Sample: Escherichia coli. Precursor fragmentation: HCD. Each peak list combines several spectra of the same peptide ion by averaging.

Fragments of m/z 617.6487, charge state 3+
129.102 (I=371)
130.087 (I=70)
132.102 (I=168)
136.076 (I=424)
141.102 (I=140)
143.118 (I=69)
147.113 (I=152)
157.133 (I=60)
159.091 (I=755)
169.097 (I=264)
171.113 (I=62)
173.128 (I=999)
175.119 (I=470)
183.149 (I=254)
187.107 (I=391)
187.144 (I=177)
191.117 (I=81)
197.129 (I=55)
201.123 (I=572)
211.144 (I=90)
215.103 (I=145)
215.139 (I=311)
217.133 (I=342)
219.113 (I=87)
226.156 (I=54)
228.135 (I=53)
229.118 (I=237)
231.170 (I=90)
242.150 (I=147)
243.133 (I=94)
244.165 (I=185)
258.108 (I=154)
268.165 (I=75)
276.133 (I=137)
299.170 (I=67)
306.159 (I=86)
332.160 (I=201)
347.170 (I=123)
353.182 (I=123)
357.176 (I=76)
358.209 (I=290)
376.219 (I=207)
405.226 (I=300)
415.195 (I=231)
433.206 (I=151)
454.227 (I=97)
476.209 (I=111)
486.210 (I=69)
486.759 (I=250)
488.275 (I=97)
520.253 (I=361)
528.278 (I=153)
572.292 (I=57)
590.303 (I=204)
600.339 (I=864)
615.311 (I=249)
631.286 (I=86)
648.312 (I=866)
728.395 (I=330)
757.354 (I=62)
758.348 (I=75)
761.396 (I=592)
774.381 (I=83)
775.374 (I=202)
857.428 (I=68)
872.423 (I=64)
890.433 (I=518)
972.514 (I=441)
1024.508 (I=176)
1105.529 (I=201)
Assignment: SLPAYTLSQEIQDVMR
ID confidence: confident
Also possible: n/a
PTMs: none | Explained intensity: 41% | Taxon: Escherichia coli | Order not fixed by the main ion series: S1-L2, P3-L7, S8-Q9
Assigned peaks: y1 +R (175.119); y2 +M (306.159); y3 +V (405.226); y4 +D (520.253); y5 +Q (648.312); y6 +I (761.396); y7 +E (890.433); y9 +SQ (1105.529); b2 +SL (201.123); y5-NH3 (631.286); y7-H2O (872.423); b6-H2O (615.311); b7-H2O (728.395); a2 (173.128); internal PAY (332.160); internal IQD (357.176); internal PAYT (433.206); immonium Y (136.076)